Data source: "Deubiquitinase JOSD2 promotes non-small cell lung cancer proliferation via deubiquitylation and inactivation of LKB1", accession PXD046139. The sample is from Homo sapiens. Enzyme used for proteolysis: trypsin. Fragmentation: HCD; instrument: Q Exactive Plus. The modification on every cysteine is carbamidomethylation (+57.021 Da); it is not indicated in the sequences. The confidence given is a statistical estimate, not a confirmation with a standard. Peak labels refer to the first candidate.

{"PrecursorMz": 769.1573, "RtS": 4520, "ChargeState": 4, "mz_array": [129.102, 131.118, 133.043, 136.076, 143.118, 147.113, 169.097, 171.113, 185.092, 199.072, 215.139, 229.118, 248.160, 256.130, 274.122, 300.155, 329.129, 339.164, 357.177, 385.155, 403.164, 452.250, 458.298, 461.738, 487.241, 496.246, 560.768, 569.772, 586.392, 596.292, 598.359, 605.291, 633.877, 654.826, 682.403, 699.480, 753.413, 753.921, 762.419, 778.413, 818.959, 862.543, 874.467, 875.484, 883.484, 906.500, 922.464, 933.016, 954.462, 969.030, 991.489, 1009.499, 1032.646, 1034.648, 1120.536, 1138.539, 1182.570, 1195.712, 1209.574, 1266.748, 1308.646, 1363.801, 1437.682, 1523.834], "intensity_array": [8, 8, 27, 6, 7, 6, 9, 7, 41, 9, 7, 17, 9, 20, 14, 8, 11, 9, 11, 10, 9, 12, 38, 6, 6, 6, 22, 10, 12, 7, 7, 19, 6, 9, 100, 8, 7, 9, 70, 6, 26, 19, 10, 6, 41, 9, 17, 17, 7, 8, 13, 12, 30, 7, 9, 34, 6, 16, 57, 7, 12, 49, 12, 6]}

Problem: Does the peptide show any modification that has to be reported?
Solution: Yes, list acetylation on the N-terminus.

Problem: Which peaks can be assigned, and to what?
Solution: 682.403: y12^2; 762.419: y13^2; 1209.574: b12; 1363.801: y12; 883.484: y15^2; 185.092: b2; 458.298: y4; 1138.539: b11; 1032.646: y9; 133.043: imm. C(cam); 818.959: y14^2; 560.768: b11-H2O^2; 256.130: b3; 605.291: b12^2; 862.543: y7; 933.016: y16^2; 229.118: internal VE; 922.464: b9; 1195.712: y10; 274.122: internal LC; 991.489: b10-H2O; 1308.646: b13; 586.392: y5; 1009.499: b10; 1437.682: b14; 452.250: b5-H2O; 357.177: b4; 329.129: internal CPA; 569.772: b11^2; 385.155: internal ELC-H2O; 1120.536: b11-H2O; 753.921: y13-H2O^2+i; 248.160: y2; 169.097: internal PA; 339.164: b4-H2O; 654.826: b13^2; 403.164: internal ELC; 129.102: y1-H2O; 699.480: y6; 300.155: internal EAV; 215.139: internal TI; 598.359: y10^2; 596.292: b12-H2O^2; 143.118: internal AV-CO; 753.413: y13-H2O^2; 171.113: internal AV; 1266.748: y11; 147.113: y1; 461.738: b9^2; 136.076: imm. Y; 1523.834: y13; 496.246: b10-H2O^2; 633.877: y11^2

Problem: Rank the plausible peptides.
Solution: [Acetyl]-AAATIVHDTSEAVELCPAYGLYLKPITK (fairly high, 90%)

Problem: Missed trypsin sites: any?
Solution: None present.